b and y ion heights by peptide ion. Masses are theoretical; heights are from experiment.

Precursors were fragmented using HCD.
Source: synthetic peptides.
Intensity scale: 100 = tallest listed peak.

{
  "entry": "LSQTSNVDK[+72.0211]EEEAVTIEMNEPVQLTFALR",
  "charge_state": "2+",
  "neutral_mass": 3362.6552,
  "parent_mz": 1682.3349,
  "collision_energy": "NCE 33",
  "mz_array": [175.119,359.240,607.356,720.440,730.373,848.499,1044.620,1173.663,1418.746,1547.789,1761.920],
  "intensity_array": [18,14,31,21,25,15,100,14,15,40,42],
  "label": ["y1","y3","y5","y6","b7","y7","y9","y10","y12","y13","y15"]
}

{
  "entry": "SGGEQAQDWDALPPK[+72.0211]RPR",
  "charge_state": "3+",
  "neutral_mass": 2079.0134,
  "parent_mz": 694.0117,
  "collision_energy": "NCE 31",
  "mz_array": [145.061,175.119,202.082,272.172,331.125,363.224,411.751,459.183,468.293,503.811,530.221,561.325,654.365,658.279,711.878,725.442,773.306,775.907,811.426,822.494,875.455,939.977,953.458,968.487,996.998,1006.616,1121.643,1145.449,1258.533],
  "intensity_array": [23,11,26,6,22,5,38,7,13,39,8,9,40,1,34,1,1,57,100,15,37,8,1,8,5,1,1,1,1],
  "label": ["b2","y1","b3","y2","b4","y5++","y6++","b5","y7++","y8++","b6","y9++","y10++","b7","y11++","y5","b8","y12++","y13++","y6","y14++","y15++","b17++","y16++","y17++","y8","y9","b11","b12"]
}

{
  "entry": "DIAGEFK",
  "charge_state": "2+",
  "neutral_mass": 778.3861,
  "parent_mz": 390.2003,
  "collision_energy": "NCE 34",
  "mz_array": [147.113,229.118,294.181,423.224,480.245,551.282,664.366],
  "intensity_array": [49,20,100,6,28,88,1],
  "label": ["y1","b2","y2","y3","y4","y5","y6"]
}

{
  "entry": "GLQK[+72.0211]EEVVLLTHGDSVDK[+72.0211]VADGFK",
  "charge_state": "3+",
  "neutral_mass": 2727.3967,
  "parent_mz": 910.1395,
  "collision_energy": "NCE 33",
  "mz_array": [147.113,171.113,294.181,299.171,351.203,466.230,499.287,537.267,628.330,636.335,723.847,757.373,774.370,830.912,836.451,856.441,887.455,936.989,951.478,955.509,986.523,1050.547,1051.044,1115.566,1137.579,1215.624,1252.606,1309.627,1446.686,1547.734,1660.818,1773.902,1872.970],
  "intensity_array": [42,60,22,45,100,47,24,81,4,31,44,3,25,21,46,5,25,20,27,4,10,10,12,17,34,15,16,98,58,53,20,14,5],
  "label": ["y1","b2","y2","b3","y3","y4","b4","y5","b5","y6","y13++","b6","y14++","y15++","y7","b7","y16++","y17++","y8","b8","y18++","y9","y19++","y20++","y10","y21++","y11","y12","y13","y14","y15","y16","y17"]
}

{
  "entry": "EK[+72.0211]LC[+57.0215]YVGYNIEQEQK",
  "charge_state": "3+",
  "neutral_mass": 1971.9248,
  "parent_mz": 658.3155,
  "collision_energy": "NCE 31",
  "mz_array": [147.113,275.171,330.166,404.214,443.250,444.725,461.721,532.273,661.315,774.399,849.888,888.442,913.917,922.434,1051.505,1108.527,1207.595],
  "intensity_array": [39,25,32,19,37,1,4,29,100,39,4,66,1,16,6,39,6],
  "label": ["y1","y2","b2","y3","b3","y7++","b7++","y4","y5","y6","b13++","y7","b14++","b7","y8","y9","y10"]
}

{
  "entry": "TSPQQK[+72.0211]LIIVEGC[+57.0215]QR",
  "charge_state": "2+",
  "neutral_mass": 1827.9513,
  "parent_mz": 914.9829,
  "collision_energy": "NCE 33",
  "mz_array": [175.119,414.198,520.230,542.257,742.373],
  "intensity_array": [100,22,22,28,49],
  "label": ["y1","b4","y4","b5","b6"]
}

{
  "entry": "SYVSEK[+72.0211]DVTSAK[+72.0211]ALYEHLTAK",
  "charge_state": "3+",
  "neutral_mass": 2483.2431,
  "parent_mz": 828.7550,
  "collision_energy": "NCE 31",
  "mz_array": [147.113,218.150,251.103,285.174,319.198,349.695,350.171,431.227,432.282,437.203,441.198,487.769,523.287,566.246,569.341,623.346,658.864,702.380,752.904,802.438,861.446,881.389,974.531,1024.531,1045.568,1068.047,1081.505,1239.574,1245.684,1316.721,1403.753,1439.690,1504.801,1718.896],
  "intensity_array": [8,4,76,2,12,4,4,8,6,4,2,4,8,3,18,10,7,6,3,18,20,1,25,2,100,14,1,1,34,8,9,3,8,5],
  "label": ["y1","y2","b2","y5++","y3","y6++","b3","y7++","y4","b4","b7++","y8++","y9++","b5","y5","y10++","y11++","y12++","y13++","y14++","y7","b7","y8","y17++","y9","y18++","b9","b11","y10","y11","y12","b12","y13","y15"]
}

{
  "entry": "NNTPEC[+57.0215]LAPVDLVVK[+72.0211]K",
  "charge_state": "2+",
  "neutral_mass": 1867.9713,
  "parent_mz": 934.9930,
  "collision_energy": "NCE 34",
  "mz_array": [147.113,229.093,330.141,347.229,446.297,658.450,773.477,969.598,1040.635,1153.719],
  "intensity_array": [30,69,23,56,32,16,11,100,41,23],
  "label": ["y1","b2","b3","y2","y3","y5","y6","y8","y9","y10"]
}